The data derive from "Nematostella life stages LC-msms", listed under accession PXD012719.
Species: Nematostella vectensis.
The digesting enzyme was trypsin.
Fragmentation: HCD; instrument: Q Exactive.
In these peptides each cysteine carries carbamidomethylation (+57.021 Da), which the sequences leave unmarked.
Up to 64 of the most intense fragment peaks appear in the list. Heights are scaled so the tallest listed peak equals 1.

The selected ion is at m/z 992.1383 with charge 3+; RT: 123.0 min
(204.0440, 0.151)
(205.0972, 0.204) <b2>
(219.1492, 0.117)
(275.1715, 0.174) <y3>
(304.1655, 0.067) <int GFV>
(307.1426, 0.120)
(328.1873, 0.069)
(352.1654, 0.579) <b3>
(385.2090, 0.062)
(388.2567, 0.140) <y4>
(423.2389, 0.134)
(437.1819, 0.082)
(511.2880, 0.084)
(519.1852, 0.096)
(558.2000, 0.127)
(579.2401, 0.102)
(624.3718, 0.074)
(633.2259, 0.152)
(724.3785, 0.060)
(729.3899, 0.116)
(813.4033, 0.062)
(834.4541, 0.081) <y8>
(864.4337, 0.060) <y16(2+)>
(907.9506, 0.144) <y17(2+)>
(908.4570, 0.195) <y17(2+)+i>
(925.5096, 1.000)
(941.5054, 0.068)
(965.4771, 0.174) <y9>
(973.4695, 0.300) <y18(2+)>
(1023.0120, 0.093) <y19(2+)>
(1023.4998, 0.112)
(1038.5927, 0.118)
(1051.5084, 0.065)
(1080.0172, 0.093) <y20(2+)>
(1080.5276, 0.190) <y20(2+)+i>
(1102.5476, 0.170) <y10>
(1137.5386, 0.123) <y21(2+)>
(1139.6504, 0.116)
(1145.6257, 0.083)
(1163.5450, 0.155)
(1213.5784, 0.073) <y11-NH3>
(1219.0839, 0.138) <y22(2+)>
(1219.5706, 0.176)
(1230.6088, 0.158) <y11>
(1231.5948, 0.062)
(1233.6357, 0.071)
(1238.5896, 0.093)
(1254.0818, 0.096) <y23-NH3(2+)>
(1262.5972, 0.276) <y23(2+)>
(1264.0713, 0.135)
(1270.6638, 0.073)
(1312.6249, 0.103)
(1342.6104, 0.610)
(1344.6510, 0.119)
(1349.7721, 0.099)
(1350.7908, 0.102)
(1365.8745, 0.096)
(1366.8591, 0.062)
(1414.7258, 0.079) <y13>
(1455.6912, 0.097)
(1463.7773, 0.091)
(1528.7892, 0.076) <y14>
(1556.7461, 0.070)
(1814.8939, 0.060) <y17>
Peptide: FGFVSYDNVMSAQNAIQHMNGFQIGAK
Conf.: 99%
Molecular formula: C132H196N36O39S2
Calculated mass: 2973.3902 Da
Matched intensity: 41%
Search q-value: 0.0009
Precursor neutral mass: 2973.393 Da
Residues whose order the peaks leave open: F1-G2, A12-Q13, A15-I16, N20-Q23, G25-K27